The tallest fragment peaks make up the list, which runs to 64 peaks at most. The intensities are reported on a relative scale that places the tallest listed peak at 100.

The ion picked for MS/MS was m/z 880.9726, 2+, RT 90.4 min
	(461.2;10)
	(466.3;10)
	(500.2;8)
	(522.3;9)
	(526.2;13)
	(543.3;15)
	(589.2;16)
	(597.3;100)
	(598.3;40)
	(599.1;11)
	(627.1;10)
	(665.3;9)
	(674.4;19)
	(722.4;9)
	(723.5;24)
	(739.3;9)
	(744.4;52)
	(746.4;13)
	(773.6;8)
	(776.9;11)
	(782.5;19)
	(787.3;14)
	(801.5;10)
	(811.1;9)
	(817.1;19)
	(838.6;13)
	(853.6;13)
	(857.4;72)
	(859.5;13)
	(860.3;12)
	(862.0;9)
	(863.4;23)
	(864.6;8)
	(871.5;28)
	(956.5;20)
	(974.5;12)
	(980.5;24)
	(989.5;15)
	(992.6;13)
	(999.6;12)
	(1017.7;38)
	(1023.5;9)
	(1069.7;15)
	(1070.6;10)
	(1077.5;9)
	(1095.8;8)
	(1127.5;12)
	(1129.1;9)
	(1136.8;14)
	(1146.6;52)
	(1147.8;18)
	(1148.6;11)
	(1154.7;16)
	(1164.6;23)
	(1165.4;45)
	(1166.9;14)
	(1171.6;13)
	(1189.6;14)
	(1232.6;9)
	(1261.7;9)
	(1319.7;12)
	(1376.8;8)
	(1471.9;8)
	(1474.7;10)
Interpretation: ISLAGSYLVLM[Oxidation]PNNPR
Est. probability: 99%
Lower-ranked matches: nothing close
PTMs: oxidation on M11
Formula: C78H129N21O23S
Measured neutral mass: 1759.931 Da
Peaks accounted for:
y4: 500.2
y5: 597.3
y5 M+1: 598.3
b7-H2O: 674.4
y6: 744.4
y7: 857.4
y8: 956.5
b10-H2O: 999.6
b10: 1017.7
y9: 1069.7
y9 M+1: 1070.6
b11-H2O: 1146.6
b11-H2O M+1: 1147.8
b11: 1164.6
y10: 1232.6
b12: 1261.7
y11: 1319.7
y12: 1376.8

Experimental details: The proteins underwent trypsin digestion. Fragmentation mode: CID. Fragment tolerance: 0.5 m/z.